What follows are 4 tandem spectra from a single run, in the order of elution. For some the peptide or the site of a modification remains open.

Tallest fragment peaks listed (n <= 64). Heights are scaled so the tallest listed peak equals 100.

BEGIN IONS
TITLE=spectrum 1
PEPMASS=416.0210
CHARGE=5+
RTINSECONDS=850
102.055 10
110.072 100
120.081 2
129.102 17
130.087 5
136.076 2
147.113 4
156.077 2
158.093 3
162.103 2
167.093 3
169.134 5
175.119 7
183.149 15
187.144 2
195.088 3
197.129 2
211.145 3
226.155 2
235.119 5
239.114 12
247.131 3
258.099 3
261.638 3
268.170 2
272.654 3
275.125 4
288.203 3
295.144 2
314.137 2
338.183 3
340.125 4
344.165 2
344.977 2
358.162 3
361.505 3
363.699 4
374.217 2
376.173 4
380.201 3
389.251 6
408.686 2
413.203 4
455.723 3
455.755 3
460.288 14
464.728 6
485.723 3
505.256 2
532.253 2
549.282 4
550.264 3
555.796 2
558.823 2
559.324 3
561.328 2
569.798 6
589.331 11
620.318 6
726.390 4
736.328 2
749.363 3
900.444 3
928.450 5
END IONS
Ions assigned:
| m/z | ion |
|---|---|
| 102.06 | Imm-E |
| 110.07 | Imm-H |
| 158.09 | y1-NH3 |
| 175.12 | y1 |
| 183.15 | internal-PI-CO |
| 211.15 | internal-PI |
| 226.16 | b2 |
| 235.12 | internal-HP |
| 239.11 | internal-TH |
| 247.13 | internal-HH-CO |
| 275.13 | internal-HH |
| 288.20 | y2 |
| 338.18 | internal-THV |
| 340.13 | internal-SDH |
| 358.16 | internal-THH-H2O |
| 363.70 | y6 2+ |
| 376.17 | internal-THH |
| 380.20 | y10 3+ |
| 389.25 | y3 |
| 413.20 | internal-PISD |
| 455.72 | y8-H2O 2+ |
| 460.29 | y4 |
| 464.73 | y8 2+ |
| 505.26 | y13 3+ |
| 550.26 | internal-PISDH |
| 569.80 | y10 2+ |
| 589.33 | y5 |
| 726.39 | y6 |
| 928.45 | y8 |
Interpretation: PKTHVTHHPISDHEATLR
Assignment confidence: 0.50
Also possible: PKTHVTHHPLSDHEATLR (prob. 0.50)
These differ only by I and L, which have the same mass.

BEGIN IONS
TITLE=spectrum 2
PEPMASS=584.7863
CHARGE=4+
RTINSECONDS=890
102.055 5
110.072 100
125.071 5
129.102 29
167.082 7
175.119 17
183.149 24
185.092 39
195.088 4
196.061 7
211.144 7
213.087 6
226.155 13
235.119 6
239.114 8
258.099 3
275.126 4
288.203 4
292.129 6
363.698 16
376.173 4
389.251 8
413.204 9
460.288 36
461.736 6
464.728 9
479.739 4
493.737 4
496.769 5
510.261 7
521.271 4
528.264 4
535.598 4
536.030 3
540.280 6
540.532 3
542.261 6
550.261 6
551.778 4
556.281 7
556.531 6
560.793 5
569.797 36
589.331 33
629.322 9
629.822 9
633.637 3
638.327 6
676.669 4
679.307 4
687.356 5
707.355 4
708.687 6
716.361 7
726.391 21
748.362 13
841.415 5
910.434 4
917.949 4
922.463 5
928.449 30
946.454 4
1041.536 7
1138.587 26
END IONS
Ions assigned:
| m/z | ion |
|---|---|
| 102.06 | Imm-E |
| 110.07 | Imm-H |
| 175.12 | y1 |
| 183.15 | internal-PI-CO |
| 185.09 | a2 |
| 211.14 | internal-PI |
| 213.09 | b2 |
| 226.16 | internal-PK |
| 235.12 | internal-HP |
| 239.11 | internal-TH |
| 275.13 | internal-HH |
| 288.20 | y2 |
| 292.13 | b3-H2O |
| 363.70 | y6 2+ |
| 376.17 | internal-THH |
| 389.25 | y3 |
| 413.20 | internal-PISD |
| 460.29 | y4 |
| 464.73 | y8 2+ |
| 521.27 | y9 2+ |
| 550.26 | internal-PISDH |
| 560.79 | y10-H2O 2+ |
| 569.80 | y10 2+ |
| 589.33 | y5 |
| 629.32 | y11-H2O 2+ |
| 629.82 | y11-H2O 2+ iso1 |
| 633.64 | y16 3+ |
| 638.33 | y11 2+ |
| 679.31 | internal-PISDHE |
| 708.69 | y18 3+ |
| 726.39 | y6 |
| 748.36 | b13 2+ |
| 841.42 | y7 |
| 910.43 | y8-H2O |
| 928.45 | y8 |
| 1041.54 | y9 |
| 1138.59 | y10 |
Interpretation: DPPKTHM(+15.99)THHPISDHEATLR
Assignment confidence: 0.99
PTMs: oxidation on M7
Matched intensity: 77%
Bond coverage: 13 of 19

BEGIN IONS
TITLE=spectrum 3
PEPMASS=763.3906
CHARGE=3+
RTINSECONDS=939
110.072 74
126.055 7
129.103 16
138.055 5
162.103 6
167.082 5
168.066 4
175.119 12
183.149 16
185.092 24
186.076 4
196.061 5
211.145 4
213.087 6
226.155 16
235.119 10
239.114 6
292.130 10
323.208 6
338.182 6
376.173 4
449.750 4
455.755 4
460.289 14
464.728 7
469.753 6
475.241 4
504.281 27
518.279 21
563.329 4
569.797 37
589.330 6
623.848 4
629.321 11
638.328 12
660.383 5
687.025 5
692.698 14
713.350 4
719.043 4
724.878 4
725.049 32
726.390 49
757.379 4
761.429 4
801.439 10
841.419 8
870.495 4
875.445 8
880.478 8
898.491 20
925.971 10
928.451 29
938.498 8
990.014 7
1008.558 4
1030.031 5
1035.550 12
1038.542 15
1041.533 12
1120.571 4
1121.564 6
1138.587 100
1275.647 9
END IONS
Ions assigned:
| m/z | ion |
|---|---|
| 110.07 | Imm-H |
| 175.12 | y1 |
| 183.15 | internal-PI-CO |
| 185.09 | a2 |
| 211.15 | internal-PI |
| 213.09 | b2 |
| 226.16 | internal-PK |
| 235.12 | internal-HP |
| 239.11 | internal-TH |
| 292.13 | b3-H2O |
| 323.21 | internal-PPK |
| 338.18 | internal-THV |
| 376.17 | internal-THH |
| 460.29 | y4 |
| 464.73 | y8 2+ |
| 475.24 | internal-HVTH |
| 563.33 | internal-PKTHV |
| 569.80 | y10 2+ |
| 589.33 | y5 |
| 629.32 | y11-H2O 2+ |
| 638.33 | y11 2+ |
| 660.38 | internal-PPKTHV |
| 692.70 | y18 3+ |
| 725.05 | y19 3+ |
| 726.39 | y6 |
| 757.38 | y13 2+ |
| 841.42 | y7 |
| 875.45 | y15 2+ |
| 925.97 | y16 2+ |
| 928.45 | y8 |
| 990.01 | y17 2+ |
| 1030.03 | y18-NH3 2+ |
| 1038.54 | y18 2+ |
| 1041.53 | y9 |
| 1120.57 | y10-H2O |
| 1121.56 | y10-NH3 |
| 1138.59 | y10 |
| 1275.65 | y11 |
Interpretation: DPPKTHVTHHPISDHEATLR
Assignment confidence: 0.99
PTMs: none
Matched intensity: 75%
Bond coverage: 15 of 19

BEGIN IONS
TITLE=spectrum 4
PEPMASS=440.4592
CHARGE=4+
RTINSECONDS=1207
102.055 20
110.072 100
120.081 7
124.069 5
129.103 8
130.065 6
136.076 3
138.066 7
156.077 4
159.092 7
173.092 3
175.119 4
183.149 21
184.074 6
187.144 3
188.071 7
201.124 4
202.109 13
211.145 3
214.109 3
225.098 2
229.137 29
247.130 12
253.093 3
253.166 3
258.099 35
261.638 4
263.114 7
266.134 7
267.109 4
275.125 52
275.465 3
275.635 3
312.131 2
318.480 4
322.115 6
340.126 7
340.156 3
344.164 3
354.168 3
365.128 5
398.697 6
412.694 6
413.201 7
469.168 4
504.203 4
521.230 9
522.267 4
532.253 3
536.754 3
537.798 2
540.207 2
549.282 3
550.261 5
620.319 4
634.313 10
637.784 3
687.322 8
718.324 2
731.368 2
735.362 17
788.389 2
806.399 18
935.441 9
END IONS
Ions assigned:
| m/z | ion |
|---|---|
| 102.06 | Imm-E |
| 110.07 | Imm-H |
| 138.07 | b2 2+ |
| 159.09 | Imm-W |
| 173.09 | internal-AT |
| 183.15 | internal-PI-CO |
| 201.12 | internal-IS |
| 211.15 | internal-PI |
| 225.10 | internal-DH-CO |
| 247.13 | a2 |
| 253.09 | internal-DH |
| 267.11 | internal-HE |
| 275.13 | b2 |
| 275.47 | b7 3+ |
| 318.48 | b8 3+ |
| 322.12 | internal-SDH-H2O |
| 340.13 | internal-SDH |
| 344.16 | b6 2+ |
| 354.17 | b3-H2O |
| 365.13 | y2 |
| 412.69 | b7 2+ |
| 413.20 | internal-PISD |
| 469.17 | internal-SDHE |
| 504.20 | y3-NH3 |
| 521.23 | y3 |
| 536.75 | y8 2+ |
| 550.26 | internal-PISDH |
| 634.31 | y4 |
| 637.78 | y10 2+ |
| 687.32 | b6 |
| 735.36 | y5 |
| 788.39 | y6-H2O |
| 806.40 | y6 |
| 935.44 | y7 |
Interpretation: HHPISDHEATLRC(+57.02)W
Assignment confidence: 0.50
Also possible: HHPLSDHEATLRC(+57.02)W (prob. 0.50)
These differ only by I and L, which have the same mass.

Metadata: Species sampled: Homo sapiens. MS/MS fragmentation: HCD.